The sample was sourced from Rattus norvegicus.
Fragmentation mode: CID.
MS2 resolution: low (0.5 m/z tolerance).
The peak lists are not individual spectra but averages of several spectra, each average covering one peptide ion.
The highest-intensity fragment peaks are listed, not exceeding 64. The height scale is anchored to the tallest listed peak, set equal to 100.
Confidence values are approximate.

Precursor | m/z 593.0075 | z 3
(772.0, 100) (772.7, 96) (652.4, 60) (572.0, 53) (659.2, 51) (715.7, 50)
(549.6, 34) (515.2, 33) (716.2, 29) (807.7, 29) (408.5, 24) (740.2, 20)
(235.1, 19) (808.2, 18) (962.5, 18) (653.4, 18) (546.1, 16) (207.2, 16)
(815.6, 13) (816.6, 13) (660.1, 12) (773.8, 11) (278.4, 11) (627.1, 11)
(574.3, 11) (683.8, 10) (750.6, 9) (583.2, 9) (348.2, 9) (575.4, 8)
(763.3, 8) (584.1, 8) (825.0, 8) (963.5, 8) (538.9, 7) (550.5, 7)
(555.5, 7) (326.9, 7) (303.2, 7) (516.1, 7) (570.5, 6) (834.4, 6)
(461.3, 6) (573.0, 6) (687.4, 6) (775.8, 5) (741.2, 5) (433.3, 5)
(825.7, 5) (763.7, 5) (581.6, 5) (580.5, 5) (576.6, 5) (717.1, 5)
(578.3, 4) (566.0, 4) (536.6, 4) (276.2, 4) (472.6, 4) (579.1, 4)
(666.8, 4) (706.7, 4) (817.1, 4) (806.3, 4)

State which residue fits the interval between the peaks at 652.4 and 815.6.
Taking the difference yields 163.2, in agreement with tyrosine (Y), residue mass 163.1.

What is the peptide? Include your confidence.
YALLLLM[+15.9949]KYPHVTAK (very high, 99%)

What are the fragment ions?
278.4	y5++
652.4	y6+ +P
815.6	y7+ +Y
408.5	y7++
546.1	y9++ +M[+15.9949]K
659.2	y11++ +LL
715.7	y12++ +L
772.0	y13++ +L
515.2	y13+++
807.7	y14++ +A
235.1	b2+ +YA
348.2	b3+ +L
461.3	b4+ +L
574.3	b5+ +L
687.4	b6+ +L
834.4	b7+ +M[+15.9949]
962.5	b8+ +K
207.2	a2+
653.4	y6+ iso1
963.5	b8+ iso1

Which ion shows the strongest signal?
The peak at m/z 772.0 comes from y13++, that is, the last 13 residues (LLLLMKYPHVTAK), charge 2+.